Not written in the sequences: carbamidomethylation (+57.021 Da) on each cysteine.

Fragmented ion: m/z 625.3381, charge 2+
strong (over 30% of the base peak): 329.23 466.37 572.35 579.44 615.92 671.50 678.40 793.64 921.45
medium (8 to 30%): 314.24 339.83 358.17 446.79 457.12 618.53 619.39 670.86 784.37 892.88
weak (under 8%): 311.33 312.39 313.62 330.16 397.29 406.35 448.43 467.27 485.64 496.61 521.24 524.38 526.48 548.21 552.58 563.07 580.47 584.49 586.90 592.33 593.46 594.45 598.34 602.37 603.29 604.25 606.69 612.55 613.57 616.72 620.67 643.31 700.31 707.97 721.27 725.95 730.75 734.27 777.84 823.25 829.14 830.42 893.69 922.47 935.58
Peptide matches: {"(-17.03)-QFVVDVLHPGR": "confident"}
PTMs: cyclisation to pyroglutamate on the N-terminus
Formula: C58H88N16O15
Monoisotopic mass: 1248.6615 Da
Mass error: +0.1 ppm
Measured neutral mass: 1248.662 Da
Residues the ladder does not order: Q1-V3, P9-R11
Fragment ions: y_3 (329.23) | y_6++ (339.83) | b_3 (358.17) | y_8++ (446.79) | b_4 (457.12) | y_4 (466.37) | y_4 M+1 (467.27) | b_5 (572.35) | y_5 (579.44) | y_5 M+1 (580.47) | p-H2O++ (615.92) | b_6 (671.50) | y_6 (678.40) | b_7 (784.37) | y_7 (793.64) | b_8 (921.45) | b_8 M+1 (922.47)

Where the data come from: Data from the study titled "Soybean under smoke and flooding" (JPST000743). Protease used: trypsin. Measurements were performed with LTQ Orbitrap as the instrument. Fragment m/z values are accurate only to about 0.5.